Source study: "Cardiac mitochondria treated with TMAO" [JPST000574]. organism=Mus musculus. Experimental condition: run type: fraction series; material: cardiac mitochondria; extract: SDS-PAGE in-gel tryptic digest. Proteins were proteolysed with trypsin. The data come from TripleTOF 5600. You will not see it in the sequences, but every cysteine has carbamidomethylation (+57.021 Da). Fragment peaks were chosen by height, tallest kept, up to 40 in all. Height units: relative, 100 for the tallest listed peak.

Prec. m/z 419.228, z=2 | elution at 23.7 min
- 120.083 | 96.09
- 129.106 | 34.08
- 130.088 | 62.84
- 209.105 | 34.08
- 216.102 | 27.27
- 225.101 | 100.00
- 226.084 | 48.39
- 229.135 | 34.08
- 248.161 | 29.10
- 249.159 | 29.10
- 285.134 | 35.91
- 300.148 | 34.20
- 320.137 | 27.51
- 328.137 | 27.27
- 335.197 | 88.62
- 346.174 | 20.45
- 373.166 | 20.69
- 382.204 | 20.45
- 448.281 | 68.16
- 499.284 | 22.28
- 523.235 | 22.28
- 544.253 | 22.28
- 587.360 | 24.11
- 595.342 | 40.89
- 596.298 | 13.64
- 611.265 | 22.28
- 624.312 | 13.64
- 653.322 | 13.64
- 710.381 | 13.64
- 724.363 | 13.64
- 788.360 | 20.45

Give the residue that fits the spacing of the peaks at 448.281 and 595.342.
The residue mass of phenylalanine (F) is 147.068, which matches the gap of 147.061.

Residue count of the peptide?
Peptide length = 7 residues.

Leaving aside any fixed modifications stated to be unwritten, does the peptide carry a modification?
No, none.

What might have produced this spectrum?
{"QNFLSTK": "98%"}

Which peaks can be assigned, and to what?
F immonium 120.083
y_1-NH3 130.088
b_2-H2O 225.101
b_2-NH3 226.084
y_2 248.161
y_3 335.197
y_4 448.281
y_5 595.342

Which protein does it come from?
Large ribosomal subunit protein uL1m (Mrpl1, Q99N96), residues 255 to 261.

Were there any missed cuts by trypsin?
None present.